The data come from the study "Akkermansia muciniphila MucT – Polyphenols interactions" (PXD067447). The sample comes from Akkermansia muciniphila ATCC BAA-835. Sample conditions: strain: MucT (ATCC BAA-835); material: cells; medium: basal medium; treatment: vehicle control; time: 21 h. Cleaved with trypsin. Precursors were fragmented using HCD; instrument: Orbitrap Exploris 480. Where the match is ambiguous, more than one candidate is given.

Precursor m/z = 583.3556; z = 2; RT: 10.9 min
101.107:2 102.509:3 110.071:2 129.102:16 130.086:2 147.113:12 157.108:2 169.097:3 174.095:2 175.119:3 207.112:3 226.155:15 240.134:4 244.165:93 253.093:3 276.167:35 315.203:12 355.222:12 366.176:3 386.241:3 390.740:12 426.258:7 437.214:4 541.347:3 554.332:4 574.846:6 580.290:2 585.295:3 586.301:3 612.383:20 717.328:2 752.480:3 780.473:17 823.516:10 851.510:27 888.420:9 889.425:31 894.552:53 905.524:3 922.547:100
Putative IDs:
1. RLVTAAPAAAPK | 0.99
PTMs: none | Theoretical neutral mass: 1164.6979 Da | Precursor mass error: -1.1 ppm | Backbone bonds with an ion: 7 of 11 | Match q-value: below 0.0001 | Protein's organism: Akkermansia muciniphila | Precursor neutral mass: 1164.697 Da | Order taken from the database: R1-A5
Ions assigned: [(101.107, "immonium K"), (129.102, "y1-H2O"), (130.086, "y1-NH3"), (147.113, "y1"), (169.097, "int. AP"), (226.155, "y2-H2O"), (240.134, "int. AAP"), (244.165, "y2"), (315.203, "y3"), (355.222, "b7(2+)"), (386.241, "y4"), (390.740, "b8(2+)"), (426.258, "b9(2+)"), (541.347, "b5"), (554.332, "y6"), (574.846, "parent-NH3(2+)"), (612.383, "b6"), (752.480, "a8"), (780.473, "b8"), (823.516, "a9"), (851.510, "b9"), (894.552, "a10"), (905.524, "b10-NH3"), (922.547, "b10")]